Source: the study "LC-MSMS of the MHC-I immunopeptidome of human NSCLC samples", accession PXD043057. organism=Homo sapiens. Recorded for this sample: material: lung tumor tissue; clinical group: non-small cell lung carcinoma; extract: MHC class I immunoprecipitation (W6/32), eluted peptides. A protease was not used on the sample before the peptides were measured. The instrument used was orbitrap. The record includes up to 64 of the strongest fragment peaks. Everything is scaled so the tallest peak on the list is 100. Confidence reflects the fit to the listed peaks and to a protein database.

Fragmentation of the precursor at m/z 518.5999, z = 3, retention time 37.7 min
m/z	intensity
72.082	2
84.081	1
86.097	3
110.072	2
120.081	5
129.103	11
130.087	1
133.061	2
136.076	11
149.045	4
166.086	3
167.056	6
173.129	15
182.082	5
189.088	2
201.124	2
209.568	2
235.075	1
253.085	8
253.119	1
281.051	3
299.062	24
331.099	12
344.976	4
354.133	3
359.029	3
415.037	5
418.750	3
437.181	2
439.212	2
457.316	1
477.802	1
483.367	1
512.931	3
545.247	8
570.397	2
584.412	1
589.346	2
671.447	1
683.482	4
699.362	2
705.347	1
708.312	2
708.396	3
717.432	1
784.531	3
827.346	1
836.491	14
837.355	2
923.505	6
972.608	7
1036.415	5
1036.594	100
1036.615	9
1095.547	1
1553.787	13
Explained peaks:
y4	589.346
y5 +K	717.432
b4	545.247
b5 +Y	708.312
b6 +E	837.355
y1-18	129.103
y1-17	130.087
parent-17^3+	512.931
parent	1553.787
imm(K-17)	84.081
imm(Y)	136.076
Candidates:
* SRWDYEKKQWK (probable)
Precursor error: -0.5 ppm